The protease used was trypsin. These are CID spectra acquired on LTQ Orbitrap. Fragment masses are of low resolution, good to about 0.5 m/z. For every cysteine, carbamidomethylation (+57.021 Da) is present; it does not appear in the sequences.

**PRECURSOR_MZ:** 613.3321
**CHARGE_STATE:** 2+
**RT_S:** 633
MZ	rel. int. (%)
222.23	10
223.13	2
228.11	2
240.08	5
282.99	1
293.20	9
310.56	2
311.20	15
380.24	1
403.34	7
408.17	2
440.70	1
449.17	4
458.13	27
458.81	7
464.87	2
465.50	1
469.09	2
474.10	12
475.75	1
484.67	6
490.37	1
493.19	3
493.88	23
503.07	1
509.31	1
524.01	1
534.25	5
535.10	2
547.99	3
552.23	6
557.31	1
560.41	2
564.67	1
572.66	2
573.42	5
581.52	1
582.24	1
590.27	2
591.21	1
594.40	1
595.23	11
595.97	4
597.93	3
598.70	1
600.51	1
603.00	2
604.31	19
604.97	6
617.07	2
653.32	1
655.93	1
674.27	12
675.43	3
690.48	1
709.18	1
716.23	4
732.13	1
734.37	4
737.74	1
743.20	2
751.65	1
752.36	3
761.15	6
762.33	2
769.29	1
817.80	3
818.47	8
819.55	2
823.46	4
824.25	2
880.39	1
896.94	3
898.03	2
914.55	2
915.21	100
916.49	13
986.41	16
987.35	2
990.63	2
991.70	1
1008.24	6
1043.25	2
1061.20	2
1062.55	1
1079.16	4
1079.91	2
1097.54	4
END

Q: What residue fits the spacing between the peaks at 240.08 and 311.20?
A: Between the peaks lies a gap of 71.12, matching alanine (A), for which the residue mass is 71.04.

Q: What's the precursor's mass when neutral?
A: 1224.650 Da = 2 × (m/z − 1.00728).

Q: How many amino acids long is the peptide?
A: It contains 13 residues.

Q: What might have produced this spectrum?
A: [Gln->pyro-Glu]-QKAPGSTVAGQAK
Posterior probability: 0.99
Alternative assignments: nothing close

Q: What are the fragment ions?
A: 915.21 = y10; 458.13 = y10++; 493.88 = y11++; 604.31 = precursor-H2O++; 986.41 = y11; 311.20 = b3; 674.27 = y7; 474.10 = y5; 222.23 = b2-H2O; 293.20 = b3-H2O; 818.47 = y9; 552.23 = b6; 1008.24 = b11; 534.25 = b6-H2O; 573.42 = y6; 240.08 = b2; 1097.54 = y12-NH3; 823.46 = b9; 734.37 = b8-H2O; 752.36 = b8; 675.43 = y7 isotope; 987.35 = y11 isotope; 408.17 = b4; 819.55 = y9 isotope

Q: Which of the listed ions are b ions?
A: b2, b3, b4, b6, b8, b9 and b11.

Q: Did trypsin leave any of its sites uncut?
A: 1: after K2.

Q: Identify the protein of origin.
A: Phosphate acetyltransferase (C8U37_12332, A0A2T5IBR3), residues 286 to 298.

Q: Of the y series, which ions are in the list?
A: y5, y6, y7, y9, y10 and y11.